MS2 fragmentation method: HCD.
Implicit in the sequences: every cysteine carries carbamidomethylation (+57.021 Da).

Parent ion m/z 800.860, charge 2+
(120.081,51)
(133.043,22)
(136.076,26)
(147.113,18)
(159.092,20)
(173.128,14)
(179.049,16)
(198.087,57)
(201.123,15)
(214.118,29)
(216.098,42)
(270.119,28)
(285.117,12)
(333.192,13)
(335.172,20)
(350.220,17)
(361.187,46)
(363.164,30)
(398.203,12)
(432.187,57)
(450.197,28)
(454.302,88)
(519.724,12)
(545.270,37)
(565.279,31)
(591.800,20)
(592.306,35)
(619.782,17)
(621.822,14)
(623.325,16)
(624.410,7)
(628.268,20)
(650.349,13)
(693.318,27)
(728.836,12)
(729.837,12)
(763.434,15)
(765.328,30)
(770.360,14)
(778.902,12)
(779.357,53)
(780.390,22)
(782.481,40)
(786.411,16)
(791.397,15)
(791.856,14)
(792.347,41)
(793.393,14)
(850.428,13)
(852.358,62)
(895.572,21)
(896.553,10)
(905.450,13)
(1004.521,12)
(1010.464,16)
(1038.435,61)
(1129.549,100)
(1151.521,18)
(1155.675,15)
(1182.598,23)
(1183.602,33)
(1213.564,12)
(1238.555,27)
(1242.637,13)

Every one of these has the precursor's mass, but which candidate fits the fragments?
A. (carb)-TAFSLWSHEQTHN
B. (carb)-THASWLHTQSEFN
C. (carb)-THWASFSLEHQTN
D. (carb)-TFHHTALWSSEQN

A; (carb)-TAFSLWSHEQTHN. Looking at matched b and y ions, we get 14 for A, 1 for B, 2 for C and 1 for D.

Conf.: 0.99
Peak labels: 120.081 F immonium | 159.092 W immonium | 173.128 internal-SL-CO | 198.087 b_2-H2O | 201.123 internal-SL | 216.098 b_2 | 270.119 y_2 | 335.172 a_3 | 363.164 b_3 | 432.187 b_4-H2O | 450.197 b_4 | 519.724 y_8²⁺ | 545.270 b_5-H2O | 619.782 y_10²⁺ | 628.268 y_5 | 693.318 y_11²⁺ | 728.836 y_12²⁺ | 765.328 y_6 | 791.856 prec-H2O²⁺ | 792.347 prec-NH3²⁺ | 852.358 y_7 | 1038.435 y_8 | 1151.521 y_9 | 1238.555 y_10